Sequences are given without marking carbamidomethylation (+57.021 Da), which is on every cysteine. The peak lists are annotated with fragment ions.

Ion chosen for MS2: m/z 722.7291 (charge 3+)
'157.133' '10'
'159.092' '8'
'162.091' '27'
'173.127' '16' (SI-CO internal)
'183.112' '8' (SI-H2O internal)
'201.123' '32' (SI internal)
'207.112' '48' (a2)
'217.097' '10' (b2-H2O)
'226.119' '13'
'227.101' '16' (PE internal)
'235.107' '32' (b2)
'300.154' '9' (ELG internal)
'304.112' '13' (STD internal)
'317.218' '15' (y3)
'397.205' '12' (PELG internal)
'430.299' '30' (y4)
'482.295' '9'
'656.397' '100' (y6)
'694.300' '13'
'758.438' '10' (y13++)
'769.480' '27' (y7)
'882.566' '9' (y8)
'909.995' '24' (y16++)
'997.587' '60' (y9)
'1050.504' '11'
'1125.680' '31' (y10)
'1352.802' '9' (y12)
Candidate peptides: {"FSISTDYNLKDILPELGIK": "secure"}
Monoisotopic mass: 2165.1620 Da
Mass error: +1.6 ppm
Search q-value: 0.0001
Observed mass: 2165.165 Da
Order not fixed by the main ion series: F1-S2, S4-D6, N8-L9, P14-E15, G17-K19

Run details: Peptides were generated by digestion with trypsin. What were the spectra measured on? Q Exactive Plus.